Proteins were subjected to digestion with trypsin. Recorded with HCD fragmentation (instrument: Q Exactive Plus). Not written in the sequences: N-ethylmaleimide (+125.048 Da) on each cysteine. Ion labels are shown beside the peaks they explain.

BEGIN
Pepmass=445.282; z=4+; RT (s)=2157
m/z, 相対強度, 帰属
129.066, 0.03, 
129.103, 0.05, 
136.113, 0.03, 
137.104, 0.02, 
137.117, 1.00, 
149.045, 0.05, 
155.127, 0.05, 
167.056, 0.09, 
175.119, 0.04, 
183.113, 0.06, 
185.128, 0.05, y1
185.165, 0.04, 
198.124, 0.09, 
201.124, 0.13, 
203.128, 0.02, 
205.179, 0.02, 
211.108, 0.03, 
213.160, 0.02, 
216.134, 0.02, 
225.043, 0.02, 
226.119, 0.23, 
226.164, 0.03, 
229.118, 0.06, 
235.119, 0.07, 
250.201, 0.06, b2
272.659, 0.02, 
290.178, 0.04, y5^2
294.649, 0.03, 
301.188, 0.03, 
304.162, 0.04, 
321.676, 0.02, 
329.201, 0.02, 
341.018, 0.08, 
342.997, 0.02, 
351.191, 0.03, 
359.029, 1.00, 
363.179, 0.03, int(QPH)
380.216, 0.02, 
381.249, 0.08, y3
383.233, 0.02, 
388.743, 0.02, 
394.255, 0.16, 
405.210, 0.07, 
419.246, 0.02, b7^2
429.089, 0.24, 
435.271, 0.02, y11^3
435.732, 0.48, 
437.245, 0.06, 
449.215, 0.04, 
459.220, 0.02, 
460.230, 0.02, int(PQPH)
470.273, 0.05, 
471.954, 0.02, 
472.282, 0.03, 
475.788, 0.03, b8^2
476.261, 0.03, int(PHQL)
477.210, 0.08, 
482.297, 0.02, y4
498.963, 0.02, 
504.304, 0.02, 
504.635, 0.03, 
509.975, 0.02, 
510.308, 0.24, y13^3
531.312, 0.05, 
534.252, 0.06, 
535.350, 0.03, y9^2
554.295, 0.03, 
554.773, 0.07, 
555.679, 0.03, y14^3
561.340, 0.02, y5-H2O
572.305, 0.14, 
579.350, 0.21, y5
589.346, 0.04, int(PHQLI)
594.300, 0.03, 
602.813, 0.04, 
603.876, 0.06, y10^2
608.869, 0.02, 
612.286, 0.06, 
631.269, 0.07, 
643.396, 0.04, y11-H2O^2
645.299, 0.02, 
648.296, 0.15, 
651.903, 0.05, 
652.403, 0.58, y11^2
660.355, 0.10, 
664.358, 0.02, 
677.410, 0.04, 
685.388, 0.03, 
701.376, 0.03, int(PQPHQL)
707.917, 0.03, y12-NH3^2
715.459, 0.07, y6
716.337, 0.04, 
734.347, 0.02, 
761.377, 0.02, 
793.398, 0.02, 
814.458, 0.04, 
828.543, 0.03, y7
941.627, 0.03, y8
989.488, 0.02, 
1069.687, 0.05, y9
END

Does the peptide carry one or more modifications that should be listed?
Modified: yes (a heavy SILAC label on K2, a heavy SILAC label on K10 and a heavy SILAC label on R15).

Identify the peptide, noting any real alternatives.
LK[+8.0142]PQPHQLIK[+8.0142]PTPVR[+10.0083] (firm, 99%)

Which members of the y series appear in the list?
y1, y3, y4, y5, y6, y7, y8, y9, y10, y11, y13 and y14.

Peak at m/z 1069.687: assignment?
The ion observed at m/z 1069.687 is y9. It represents the last 9 residues (QLIKPTPVR), charge 1+.

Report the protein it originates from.
CCR4-NOT transcription complex subunit 3 (Not3, Q7K126), residues 360 to 374.

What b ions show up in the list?
b2, b7 and b8.